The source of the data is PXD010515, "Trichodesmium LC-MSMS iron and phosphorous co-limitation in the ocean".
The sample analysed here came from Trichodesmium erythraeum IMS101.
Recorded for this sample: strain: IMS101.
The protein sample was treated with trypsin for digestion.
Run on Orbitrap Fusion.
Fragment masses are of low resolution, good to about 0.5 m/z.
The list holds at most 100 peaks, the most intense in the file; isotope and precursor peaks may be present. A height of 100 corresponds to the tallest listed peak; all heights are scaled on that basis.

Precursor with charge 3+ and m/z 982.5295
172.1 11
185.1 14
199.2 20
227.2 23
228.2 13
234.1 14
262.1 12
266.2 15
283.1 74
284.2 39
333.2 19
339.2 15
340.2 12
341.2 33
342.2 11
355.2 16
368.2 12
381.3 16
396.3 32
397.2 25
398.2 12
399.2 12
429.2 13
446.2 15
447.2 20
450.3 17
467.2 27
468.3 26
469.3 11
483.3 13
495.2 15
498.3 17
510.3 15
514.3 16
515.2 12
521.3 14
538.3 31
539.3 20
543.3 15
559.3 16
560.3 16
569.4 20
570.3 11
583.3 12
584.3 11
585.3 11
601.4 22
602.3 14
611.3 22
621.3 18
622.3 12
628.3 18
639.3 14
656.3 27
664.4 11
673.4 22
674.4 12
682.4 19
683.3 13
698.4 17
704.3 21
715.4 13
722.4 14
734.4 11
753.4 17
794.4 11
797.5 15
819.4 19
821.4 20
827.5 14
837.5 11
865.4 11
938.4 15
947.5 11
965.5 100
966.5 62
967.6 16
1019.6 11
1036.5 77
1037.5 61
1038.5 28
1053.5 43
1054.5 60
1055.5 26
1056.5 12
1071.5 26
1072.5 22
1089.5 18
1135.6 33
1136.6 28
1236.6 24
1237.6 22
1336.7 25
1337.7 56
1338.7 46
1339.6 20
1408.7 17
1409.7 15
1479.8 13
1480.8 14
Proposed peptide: LLNFANPDSVPGQLAATTVAPAVETLAHK
Confidence: secure
Modifications: none | Elemental formula: C132H213N35O41 | Monoisotopic mass: 2944.5658 Da | Error: +0.3 ppm | Share of listed intensity explained: 53% | Bonds covered: 17 of 28 | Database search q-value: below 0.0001 | Order not shown by the fragments: F4-A5, P7-V10, P11-L14, P21-A22, A27-K29
What each peak is:
m/z 199.2: a2
m/z 227.2: b2
m/z 266.2: y2-H2O
m/z 341.2: b3
m/z 355.2: y3
m/z 399.2: y7^2
m/z 450.3: y4-H2O
m/z 468.3: y4
m/z 469.3: y4+i
m/z 483.3: y9^2
m/z 559.3: b5
m/z 569.4: y5
m/z 656.3: b6-NH3
m/z 673.4: b6
m/z 674.4: b6+i
m/z 698.4: y6
m/z 753.4: b7-NH3
m/z 797.5: y7
m/z 938.4: y19^2
m/z 947.5: y9-H2O
m/z 965.5: y9
m/z 966.5: y9+i
m/z 1019.6: y10-NH3
m/z 1036.5: y10
m/z 1037.5: y10+i
m/z 1053.5: b10-H2O
m/z 1054.5: b10-NH3
m/z 1055.5: b10-NH3+i
m/z 1071.5: b10
m/z 1072.5: b10+i
m/z 1135.6: y11
m/z 1136.6: y11+i
m/z 1236.6: y12
m/z 1237.6: y12+i
m/z 1336.7: b13-NH3
m/z 1337.7: y13
m/z 1338.7: y13+i
m/z 1408.7: y14
m/z 1409.7: y14+i
m/z 1479.8: y15
m/z 1480.8: y15+i